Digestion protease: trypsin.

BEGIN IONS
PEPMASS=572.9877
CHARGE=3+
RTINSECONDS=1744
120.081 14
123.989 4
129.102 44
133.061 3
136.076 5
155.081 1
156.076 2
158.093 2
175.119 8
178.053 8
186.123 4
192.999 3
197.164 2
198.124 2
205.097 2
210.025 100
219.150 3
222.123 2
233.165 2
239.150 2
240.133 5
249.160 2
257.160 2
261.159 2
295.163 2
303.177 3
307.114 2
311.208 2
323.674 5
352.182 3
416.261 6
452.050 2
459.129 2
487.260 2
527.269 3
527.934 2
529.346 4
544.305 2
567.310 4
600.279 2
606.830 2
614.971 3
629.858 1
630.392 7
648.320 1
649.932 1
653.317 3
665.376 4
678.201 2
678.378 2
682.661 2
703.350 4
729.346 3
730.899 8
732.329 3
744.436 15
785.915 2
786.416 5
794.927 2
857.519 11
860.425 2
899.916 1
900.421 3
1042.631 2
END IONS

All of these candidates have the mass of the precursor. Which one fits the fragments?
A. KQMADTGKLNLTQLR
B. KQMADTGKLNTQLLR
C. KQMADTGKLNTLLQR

C = KQMADTGKLNTLLQR. The counts of b and y ions that match are 14 for A, 14 for B and 16 for C.

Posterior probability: 99%
Labelled peaks: y(6) at 744.436, b(2)-H2O^2 at 120.081, y(7) at 857.519, y(1) at 175.119, y(13)^2 at 730.899, y(5) at 630.392, y(3) at 416.261, b(2)-NH3 at 240.133, y(14)-NH3^2 at 786.416, y(4) at 529.346, y(12)^2 at 665.376, precursor-NH3^3 at 567.310, b(7) at 732.329, y(2) at 303.177, y(14)-H2O^2 at 785.915, b(8) at 860.425, b(2)-H2O at 239.150, y(14)^2 at 794.927, y(9) at 1042.631, b(9)^2 at 487.260, y(1)-NH3 at 158.093, b(2) at 257.160, y(11)^2 at 629.858